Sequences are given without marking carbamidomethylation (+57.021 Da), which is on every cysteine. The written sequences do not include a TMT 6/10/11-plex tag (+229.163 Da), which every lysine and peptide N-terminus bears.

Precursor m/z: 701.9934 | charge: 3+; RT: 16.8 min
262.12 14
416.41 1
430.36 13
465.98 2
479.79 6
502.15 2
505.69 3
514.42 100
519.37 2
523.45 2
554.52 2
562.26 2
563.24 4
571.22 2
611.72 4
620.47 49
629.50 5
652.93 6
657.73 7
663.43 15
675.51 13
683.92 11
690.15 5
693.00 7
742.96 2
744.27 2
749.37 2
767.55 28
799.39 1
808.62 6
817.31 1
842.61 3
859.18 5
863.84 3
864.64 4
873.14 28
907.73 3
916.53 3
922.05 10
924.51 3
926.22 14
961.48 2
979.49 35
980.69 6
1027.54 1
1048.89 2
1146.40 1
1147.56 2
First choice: GSQNSRVS[+79.9663]PDFTQESR (confident)
Chemical formula: C80[13C]4H136N26[15N]O34P
Monoisotopic mass: 2102.9585 Da
Precursor error: -0.1 ppm
Share of listed intensity explained: 72%
Cleavages seen: 7 of 15
Protein: Methylcytosine dioxygenase TET2 (TET2, Q6N021)
Location: 68-83
Measured neutral mass: 2102.958 Da
Stretches of unproven order: G1-R6, P9-D10, Q13-E14, S15-R16
Peaks accounted for:
262.12 14 y2+
416.41 1 n/a
430.36 13 b6++
465.98 2 n/a
479.79 6 b7++
502.15 2 n/a
505.69 3 n/a
514.42 100 b8-H3PO4++
519.37 2 y4+
523.45 2 n/a
554.52 2 n/a
562.26 2 n/a
563.24 4 n/a
571.22 2 n/a
611.72 4 n/a
620.47 49 y5+
629.50 5 n/a
652.93 6 n/a
657.73 7 n/a
663.43 15 n/a
675.51 13 a5+
683.92 11 n/a
690.15 5 n/a
693.00 7 n/a
742.96 2 n/a
744.27 2 b12-H3PO4++
749.37 2 y6-H2O+
767.55 28 y6+
799.39 1 n/a
808.62 6 b13-H3PO4++
817.31 1 n/a
842.61 3 b6-NH3+
859.18 5 n/a
863.84 3 n/a
864.64 4 n/a
873.14 28 b14-H3PO4++
907.73 3 n/a
916.53 3 b15-H3PO4++
922.05 10 b14++
924.51 3 n/a
926.22 14 n/a
961.48 2 y8-H2O+
979.49 35 y8+
980.69 6 n/a
1027.54 1 b8-H3PO4+
1048.89 2 n/a
1146.40 1 y9+
1147.56 2 y10-H3PO4+

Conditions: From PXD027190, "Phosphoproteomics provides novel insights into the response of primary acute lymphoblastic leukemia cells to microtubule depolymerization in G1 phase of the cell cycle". Organism: Homo sapiens. Sample conditions: strain: ALL-5 primary acute lymphoblastic leukemia cells; material: cells (G1 phase, elutriated); health: acute lymphoblastic leukemia; medium: Iscove's Modified Dulbecco's Medium with supplements; extract: phosphopeptide enriched (TiO2 and Fe-NTA). Digestion of the proteins employed trypsin. Instrument for these spectra: Orbitrap Fusion Lumos. Fragment masses are of low resolution, good to about 0.5 m/z.